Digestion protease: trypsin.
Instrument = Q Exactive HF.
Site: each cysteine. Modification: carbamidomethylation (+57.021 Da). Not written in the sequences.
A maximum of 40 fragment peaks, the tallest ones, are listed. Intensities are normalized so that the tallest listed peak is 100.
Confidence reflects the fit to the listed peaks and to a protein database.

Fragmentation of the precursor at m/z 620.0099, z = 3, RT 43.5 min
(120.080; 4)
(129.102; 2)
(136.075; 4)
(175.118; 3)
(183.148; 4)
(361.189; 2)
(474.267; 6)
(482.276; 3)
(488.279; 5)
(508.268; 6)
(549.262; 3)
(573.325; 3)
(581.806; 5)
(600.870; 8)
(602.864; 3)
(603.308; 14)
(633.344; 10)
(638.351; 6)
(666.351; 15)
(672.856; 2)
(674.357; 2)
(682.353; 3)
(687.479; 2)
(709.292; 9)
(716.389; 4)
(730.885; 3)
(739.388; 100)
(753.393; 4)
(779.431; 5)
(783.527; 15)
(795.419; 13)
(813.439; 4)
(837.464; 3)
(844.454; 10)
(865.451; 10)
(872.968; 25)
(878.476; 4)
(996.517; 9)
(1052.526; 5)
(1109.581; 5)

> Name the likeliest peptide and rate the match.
{"LGPLPDRLPYYVIEGR": "99%"}

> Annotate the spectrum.
136.075 immonium Y, 175.118 y1, 361.189 y3, 474.267 y4, 573.325 y5, 633.344 y10++, 682.353 y11-NH3++, 730.885 y12-NH3++, 739.388 y12++, 844.454 y14++, 872.968 y15++, 996.517 y8, 1109.581 y9

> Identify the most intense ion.
The signal at m/z 739.388 is annotated y12++: the last 12 residues (PDRLPYYVIEGR), charge 2+.

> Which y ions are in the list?
y1, y3, y4, y5, y8, y9, y10, y12, y14 and y15.

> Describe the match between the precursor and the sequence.
Compared with the calculated m/z (620.0122), the error amounts to -3.8 ppm.